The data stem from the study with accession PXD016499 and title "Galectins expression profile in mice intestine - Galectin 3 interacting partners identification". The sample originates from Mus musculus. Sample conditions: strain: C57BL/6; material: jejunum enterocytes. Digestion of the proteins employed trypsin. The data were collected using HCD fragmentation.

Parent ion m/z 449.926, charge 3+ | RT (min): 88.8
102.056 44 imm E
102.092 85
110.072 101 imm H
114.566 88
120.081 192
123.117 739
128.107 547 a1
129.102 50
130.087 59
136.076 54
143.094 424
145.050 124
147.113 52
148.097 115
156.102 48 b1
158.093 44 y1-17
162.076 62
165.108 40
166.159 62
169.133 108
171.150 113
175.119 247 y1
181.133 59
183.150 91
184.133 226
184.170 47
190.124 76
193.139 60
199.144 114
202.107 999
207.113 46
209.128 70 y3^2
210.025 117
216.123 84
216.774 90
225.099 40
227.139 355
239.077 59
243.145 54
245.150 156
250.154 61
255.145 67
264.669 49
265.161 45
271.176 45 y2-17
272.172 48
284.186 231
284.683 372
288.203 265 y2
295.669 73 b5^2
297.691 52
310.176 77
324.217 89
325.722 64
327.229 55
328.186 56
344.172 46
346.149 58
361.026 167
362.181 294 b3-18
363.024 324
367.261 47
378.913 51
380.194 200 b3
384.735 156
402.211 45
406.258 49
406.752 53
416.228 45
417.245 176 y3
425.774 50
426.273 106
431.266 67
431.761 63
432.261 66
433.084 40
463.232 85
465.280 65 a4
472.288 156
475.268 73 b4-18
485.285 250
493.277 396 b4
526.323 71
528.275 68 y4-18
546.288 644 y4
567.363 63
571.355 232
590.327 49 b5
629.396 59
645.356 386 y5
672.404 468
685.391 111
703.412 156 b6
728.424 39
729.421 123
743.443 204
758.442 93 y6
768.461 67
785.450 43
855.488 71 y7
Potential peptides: {"[Acetyl]-ISHLPLVEELR": "80%"}